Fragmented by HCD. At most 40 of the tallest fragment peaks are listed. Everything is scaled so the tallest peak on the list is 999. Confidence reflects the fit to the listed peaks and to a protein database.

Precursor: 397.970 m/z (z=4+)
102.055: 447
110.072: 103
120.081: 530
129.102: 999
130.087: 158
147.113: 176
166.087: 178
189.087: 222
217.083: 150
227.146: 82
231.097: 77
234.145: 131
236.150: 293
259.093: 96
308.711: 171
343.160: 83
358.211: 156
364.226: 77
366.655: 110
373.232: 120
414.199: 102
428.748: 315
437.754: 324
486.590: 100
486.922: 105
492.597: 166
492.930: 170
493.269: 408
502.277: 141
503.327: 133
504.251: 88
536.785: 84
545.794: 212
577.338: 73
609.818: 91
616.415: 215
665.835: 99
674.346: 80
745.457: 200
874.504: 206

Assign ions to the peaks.
147.113,y(1)
234.145,y(2)
503.327,y(4)
616.415,y(5)
308.711,y(5)^2+
745.457,y(6)
373.232,y(6)^2+
874.504,y(7)
437.754,y(7)^2+
502.277,y(8)^2+
545.794,y(9)^2+
609.818,y(11)^2+
674.346,y(12)^2+
492.597,y(13)^3+
129.102,y(1)-H2O
130.087,y(1)-NH3
364.226,y(6)-H2O^2+
428.748,y(7)-H2O^2+
493.269,y(8)-H2O^2+
536.785,y(9)-H2O^2+
665.835,y(12)-NH3^2+
414.199,b(8)-NH3^2+
189.087,int SE-CO
217.083,int SE
231.097,int EE-CO
259.093,int EE
102.055,E immonium
492.930,y(13)^3+ 13C

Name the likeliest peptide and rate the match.
LKEGASEEEIRLSK 99%

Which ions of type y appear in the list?
y1, y2, y4, y5, y6, y7, y8, y9, y11, y12 and y13.

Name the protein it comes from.
Liver carboxylesterase 1 (CES1, P23141), residues 481 to 494.